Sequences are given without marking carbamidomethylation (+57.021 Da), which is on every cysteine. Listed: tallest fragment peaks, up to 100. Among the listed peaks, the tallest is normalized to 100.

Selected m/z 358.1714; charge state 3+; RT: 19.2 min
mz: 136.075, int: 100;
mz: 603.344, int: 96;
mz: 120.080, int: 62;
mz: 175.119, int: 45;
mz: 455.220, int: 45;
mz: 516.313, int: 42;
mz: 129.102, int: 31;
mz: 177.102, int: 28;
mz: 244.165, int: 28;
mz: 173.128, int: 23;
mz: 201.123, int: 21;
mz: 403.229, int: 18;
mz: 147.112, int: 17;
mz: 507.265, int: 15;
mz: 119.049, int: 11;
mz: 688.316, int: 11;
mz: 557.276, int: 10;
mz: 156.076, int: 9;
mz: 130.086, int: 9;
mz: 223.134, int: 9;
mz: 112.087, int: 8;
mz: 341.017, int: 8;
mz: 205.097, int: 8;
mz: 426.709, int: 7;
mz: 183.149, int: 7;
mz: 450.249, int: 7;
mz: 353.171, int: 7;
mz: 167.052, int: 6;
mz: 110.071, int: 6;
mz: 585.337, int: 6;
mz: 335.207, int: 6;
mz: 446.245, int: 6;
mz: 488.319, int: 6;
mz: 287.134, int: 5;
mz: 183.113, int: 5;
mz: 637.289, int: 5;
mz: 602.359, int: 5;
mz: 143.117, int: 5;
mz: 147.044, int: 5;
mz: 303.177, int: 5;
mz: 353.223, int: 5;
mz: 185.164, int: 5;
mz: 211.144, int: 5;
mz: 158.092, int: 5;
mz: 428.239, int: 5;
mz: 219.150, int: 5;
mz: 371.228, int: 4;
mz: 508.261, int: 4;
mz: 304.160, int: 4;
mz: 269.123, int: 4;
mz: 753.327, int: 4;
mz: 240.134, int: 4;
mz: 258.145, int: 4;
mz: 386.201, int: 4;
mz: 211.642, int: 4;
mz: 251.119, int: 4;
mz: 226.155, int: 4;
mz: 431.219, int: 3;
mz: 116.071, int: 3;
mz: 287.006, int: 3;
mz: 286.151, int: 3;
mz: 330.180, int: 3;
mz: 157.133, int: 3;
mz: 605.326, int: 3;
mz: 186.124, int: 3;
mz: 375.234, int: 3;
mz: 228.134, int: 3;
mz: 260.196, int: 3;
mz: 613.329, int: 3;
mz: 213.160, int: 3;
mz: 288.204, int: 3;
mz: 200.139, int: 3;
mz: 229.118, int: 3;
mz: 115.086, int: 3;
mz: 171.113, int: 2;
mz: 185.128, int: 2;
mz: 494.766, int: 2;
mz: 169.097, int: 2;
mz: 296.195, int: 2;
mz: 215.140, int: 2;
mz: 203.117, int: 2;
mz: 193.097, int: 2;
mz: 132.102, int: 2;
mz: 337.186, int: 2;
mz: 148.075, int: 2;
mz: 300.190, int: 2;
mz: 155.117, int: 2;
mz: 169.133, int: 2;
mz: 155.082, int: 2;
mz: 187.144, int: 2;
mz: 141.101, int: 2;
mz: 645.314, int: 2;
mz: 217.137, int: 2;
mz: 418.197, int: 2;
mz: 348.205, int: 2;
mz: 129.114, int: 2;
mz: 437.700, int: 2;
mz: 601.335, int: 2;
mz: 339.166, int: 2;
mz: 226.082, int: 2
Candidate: YGFMENRR
Match confidence: firm
Competing matches: none found
Calculated mass: 1071.4920 Da; Cleavages seen: 5 of 7; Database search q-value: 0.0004; Order taken from the database: M4-E5, N6-R7
Explained peaks: imm. R-NH3 at 112.09; imm. F at 120.08; imm. R at 129.11; imm. Y at 136.08; y1-NH3 at 158.09; y1 at 175.12; a2 at 193.10; y3++ at 223.13; y5++ at 353.17; y6-NH3++ at 418.20; y6++ at 426.71; y3-NH3 at 428.24; y7++ at 455.22; y4-NH3 at 557.28; y5-NH3 at 688.32

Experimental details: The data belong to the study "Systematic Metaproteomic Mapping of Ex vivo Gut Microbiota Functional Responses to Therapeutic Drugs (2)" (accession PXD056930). Sample conditions: organism: human gut metagenome; material: feces (ex vivo cultured gut microbiota). enzyme=trypsin. Instrument: Orbitrap Exploris 480; fragmentation: HCD.